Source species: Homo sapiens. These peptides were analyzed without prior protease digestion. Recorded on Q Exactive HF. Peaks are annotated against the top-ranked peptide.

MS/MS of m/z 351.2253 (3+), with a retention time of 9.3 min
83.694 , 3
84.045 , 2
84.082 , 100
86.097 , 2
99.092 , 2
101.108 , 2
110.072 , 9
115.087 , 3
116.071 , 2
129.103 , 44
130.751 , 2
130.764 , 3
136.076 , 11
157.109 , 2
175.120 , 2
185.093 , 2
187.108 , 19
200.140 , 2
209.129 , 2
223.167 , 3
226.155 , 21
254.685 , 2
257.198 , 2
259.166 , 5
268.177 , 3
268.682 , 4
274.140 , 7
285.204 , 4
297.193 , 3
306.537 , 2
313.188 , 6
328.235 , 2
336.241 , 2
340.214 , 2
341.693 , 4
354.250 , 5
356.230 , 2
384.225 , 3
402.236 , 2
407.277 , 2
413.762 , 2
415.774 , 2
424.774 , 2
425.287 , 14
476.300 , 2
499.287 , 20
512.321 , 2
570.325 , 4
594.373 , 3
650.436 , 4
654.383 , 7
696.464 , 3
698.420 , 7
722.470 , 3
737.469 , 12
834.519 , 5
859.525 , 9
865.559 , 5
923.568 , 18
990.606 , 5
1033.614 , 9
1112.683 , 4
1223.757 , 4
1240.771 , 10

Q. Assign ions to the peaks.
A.
m/z 84.082: K-NH3 immonium
m/z 101.108: a1
m/z 187.108: y2
m/z 209.129: b2-NH3
m/z 226.155: b2
m/z 268.682: b5-NH3 2+
m/z 274.140: y3
m/z 297.193: KAP internal
m/z 313.188: PKS internal
m/z 328.235: KKA internal
m/z 336.241: b3-H2O
m/z 354.250: b3
m/z 384.225: y4-H2O
m/z 402.236: y4
m/z 413.762: y8 2+
m/z 424.774: b8-NH3 2+
m/z 425.287: PKKA internal
m/z 499.287: y5
m/z 570.325: y6
m/z 650.436: b6
m/z 698.420: y7
m/z 865.559: b8
m/z 923.568: y9

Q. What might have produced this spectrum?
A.
#1 KPKKAPKSPA 98%

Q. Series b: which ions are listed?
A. b2, b3, b6 and b8.